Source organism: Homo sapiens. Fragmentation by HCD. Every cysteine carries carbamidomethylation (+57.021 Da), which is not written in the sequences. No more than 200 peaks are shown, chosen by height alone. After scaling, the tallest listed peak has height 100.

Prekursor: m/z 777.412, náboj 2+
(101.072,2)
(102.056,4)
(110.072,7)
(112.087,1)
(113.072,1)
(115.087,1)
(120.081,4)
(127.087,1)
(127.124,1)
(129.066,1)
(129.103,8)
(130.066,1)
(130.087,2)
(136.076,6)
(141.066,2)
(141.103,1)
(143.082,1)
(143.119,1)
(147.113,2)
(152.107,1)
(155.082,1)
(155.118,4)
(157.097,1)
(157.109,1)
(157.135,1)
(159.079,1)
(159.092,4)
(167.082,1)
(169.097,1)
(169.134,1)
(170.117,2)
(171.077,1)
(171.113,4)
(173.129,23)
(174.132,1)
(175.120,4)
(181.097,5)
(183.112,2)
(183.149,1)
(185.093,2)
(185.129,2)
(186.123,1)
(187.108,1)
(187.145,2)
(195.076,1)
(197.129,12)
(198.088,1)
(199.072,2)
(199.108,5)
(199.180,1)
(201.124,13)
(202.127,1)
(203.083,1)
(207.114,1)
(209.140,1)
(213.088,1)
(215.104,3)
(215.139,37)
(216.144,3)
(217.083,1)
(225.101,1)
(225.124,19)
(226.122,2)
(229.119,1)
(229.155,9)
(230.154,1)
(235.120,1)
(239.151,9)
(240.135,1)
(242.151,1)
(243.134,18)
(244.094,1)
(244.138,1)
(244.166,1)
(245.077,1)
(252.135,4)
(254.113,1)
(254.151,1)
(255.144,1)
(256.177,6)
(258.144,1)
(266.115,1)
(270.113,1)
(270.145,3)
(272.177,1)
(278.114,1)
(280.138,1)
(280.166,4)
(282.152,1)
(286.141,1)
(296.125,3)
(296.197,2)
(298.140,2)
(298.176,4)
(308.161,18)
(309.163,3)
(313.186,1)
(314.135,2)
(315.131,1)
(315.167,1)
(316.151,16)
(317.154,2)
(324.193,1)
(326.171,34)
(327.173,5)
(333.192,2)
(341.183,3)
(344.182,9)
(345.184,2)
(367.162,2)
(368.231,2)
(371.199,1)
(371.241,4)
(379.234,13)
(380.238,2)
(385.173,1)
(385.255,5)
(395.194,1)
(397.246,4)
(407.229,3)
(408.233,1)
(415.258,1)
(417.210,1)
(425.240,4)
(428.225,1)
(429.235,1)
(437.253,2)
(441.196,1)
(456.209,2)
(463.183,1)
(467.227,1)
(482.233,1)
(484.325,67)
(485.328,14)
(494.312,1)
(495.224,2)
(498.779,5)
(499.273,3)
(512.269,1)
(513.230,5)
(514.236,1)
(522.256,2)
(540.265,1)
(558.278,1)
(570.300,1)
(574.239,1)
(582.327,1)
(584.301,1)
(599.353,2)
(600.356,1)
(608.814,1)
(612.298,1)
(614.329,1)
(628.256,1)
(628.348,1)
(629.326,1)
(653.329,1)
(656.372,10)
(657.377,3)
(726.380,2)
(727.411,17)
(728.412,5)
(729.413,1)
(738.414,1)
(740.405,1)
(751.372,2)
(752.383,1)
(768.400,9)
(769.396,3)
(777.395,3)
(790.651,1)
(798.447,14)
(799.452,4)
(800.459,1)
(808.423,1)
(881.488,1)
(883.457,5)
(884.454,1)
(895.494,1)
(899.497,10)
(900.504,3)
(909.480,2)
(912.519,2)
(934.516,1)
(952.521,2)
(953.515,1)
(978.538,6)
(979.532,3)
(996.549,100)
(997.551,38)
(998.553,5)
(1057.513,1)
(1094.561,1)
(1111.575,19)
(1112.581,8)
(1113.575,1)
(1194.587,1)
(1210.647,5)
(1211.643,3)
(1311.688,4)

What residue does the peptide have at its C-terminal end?
L/I, that is, leucine or isoleucine.

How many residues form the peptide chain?
It contains 15 residues.

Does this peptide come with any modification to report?
No modification to report.

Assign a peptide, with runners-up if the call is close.
ELTVDPTAAGDVRPI, 0.99

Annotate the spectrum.
internal-AG-CO (101.072), a1 (102.056), immonium R-NH3 (112.087), internal-AA-CO (115.087), internal-AG (129.066), internal-AA (143.082), internal-PT-CO (171.113), internal-TV-CO (173.129), internal-TV-CO M+1 (174.132), internal-PT-H2O (181.097), internal-TV-H2O (183.112), internal-DP-CO (185.093), internal-VD-CO (187.108), internal-PT (199.108), internal-TV (201.124), internal-TV M+1 (202.127), internal-DP (213.088), internal-VD (215.104), a2 (215.139), a2 M+1 (216.144), b2-H2O (225.124), y2 (229.155), b2 (243.134), internal-AGD (244.094), b2 M+1 (244.138), internal-PTA-H2O (252.135), internal-VR (256.177), internal-PTA (270.145), internal-DPT-H2O (296.125), internal-TVD-H2O (298.140), internal-DPT (314.135), internal-AAGD (315.131), internal-TVD (316.151), internal-TVD M+1 (317.154), b3-H2O (326.171), b3-H2O M+1 (327.173), internal-PTAA (341.183), b3 (344.182), b3 M+1 (345.184), y3-NH3 (368.231), internal-DPTA (385.173), y3 (385.255), b4-H2O (425.240), internal-GDVR (428.225), internal-LTVD (429.235), y4 (484.325), y4 M+1 (485.328), y10 2+ (498.779), internal-PTAAGD (513.230), internal-PTAAGD M+1 (514.236), b5-H2O (540.265), b5 (558.278), y5-NH3 (582.327), y5 (599.353), y5 M+1 (600.356), y6 (656.372), y6 M+1 (657.377), y7 (727.411), y7 M+1 (728.412), y7 M+2 (729.413), y8 (798.447), y8 M+1 (799.452), y8 M+2 (800.459), y9-H2O (881.488), y9 (899.497), y9 M+1 (900.504), y10-H2O (978.538), y10 (996.549), y10 M+1 (997.551), y10 M+2 (998.553), y11 (1111.575), y11 M+1 (1112.581), y11 M+2 (1113.575), y12 (1210.647), y12 M+1 (1211.643), y13 (1311.688)